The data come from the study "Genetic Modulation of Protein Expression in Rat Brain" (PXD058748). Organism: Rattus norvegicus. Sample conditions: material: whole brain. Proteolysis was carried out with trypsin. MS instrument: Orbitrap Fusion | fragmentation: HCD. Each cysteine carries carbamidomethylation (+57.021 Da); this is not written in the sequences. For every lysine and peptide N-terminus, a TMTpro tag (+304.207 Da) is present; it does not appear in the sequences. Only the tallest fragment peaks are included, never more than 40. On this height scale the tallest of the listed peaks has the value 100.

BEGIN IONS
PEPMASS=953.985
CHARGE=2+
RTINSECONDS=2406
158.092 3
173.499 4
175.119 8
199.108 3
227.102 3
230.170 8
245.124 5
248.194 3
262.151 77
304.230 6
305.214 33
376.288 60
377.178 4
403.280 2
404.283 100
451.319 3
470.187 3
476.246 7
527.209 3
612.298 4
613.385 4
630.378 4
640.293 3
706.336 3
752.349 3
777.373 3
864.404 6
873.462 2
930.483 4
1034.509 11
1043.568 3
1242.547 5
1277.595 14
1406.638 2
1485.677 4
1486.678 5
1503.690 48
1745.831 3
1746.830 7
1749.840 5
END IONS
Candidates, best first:
1. VPEGGEGISATEVDSR - near certain, 99%
Modified residues: only the fixed ones; Formula: C73[13C]7H132N20[15N]2O31; Theoretical neutral mass: 1905.9604 Da; Explained intensity: 88%; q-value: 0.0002; Precursor neutral mass: 1905.955 Da
What each peak is: 175.119 (y1 +R), 262.151 (y2 +S), 377.178 (y3 +D), 476.246 (y4 +V), 706.336 (y6 +TE), 777.373 (y7 +A), 864.404 (y8 +S), 1034.509 (y10 +GI), 1277.595 (y13 +GGE), 1406.638 (y14 +E), 1503.690 (y15 +P), 752.349 (y15^2), 404.283 (b1 +V), 630.378 (b3 +PE), 873.462 (b6 +GGE), 930.483 (b7 +G), 1043.568 (b8 +I), 158.092 (y1-NH3), 245.124 (y2-NH3), 1485.677 (y15-H2O), 376.288 (a1), 199.108 (int. PE-CO), 227.102 (int. PE), 470.187 (int. PEGGE), 527.209 (int. PEGGEG), 305.214 (intact tag), 1486.678 (y15-H2O isotope)